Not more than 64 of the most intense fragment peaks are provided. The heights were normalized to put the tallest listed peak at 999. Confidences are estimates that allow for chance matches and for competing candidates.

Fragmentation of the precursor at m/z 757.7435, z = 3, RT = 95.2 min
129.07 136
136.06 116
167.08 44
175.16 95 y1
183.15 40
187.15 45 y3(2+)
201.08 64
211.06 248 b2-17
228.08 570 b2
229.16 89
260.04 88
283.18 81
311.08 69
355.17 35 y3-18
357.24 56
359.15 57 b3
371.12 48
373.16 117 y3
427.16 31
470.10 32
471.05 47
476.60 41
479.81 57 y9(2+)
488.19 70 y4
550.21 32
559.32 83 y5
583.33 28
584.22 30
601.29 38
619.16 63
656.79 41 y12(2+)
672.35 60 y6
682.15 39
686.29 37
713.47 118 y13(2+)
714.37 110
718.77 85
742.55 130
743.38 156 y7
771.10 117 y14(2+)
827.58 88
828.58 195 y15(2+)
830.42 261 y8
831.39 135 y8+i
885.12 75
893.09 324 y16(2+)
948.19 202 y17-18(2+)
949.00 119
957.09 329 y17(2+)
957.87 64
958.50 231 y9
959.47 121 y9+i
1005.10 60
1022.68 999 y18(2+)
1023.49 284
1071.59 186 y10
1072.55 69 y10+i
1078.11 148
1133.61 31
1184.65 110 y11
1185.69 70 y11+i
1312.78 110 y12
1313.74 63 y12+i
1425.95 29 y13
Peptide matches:
1. VQMQEDDIQLLKSALADVVR: good, 90%
Modified residues: none
Molecular formula: C97H167N27O33S
Theoretical neutral mass: 2270.1940 Da
Matched intensity: 68%
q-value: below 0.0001
Measured neutral mass: 2270.209 Da
Order not fixed by the main ion series: V1-Q2

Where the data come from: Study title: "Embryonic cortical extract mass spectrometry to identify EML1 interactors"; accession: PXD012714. Taxon: Mus musculus. The sample: strain: Swiss; material: embryonic cerebral cortex lysate; time: embryonic day 13.5; extract: Strep-Tactin pull-down, on-bead tryptic digest. Cleavage enzyme: trypsin. Run on Orbitrap Fusion, fragmented with HCD. Fragments were measured at unit resolution, so match them within 0.5 m/z.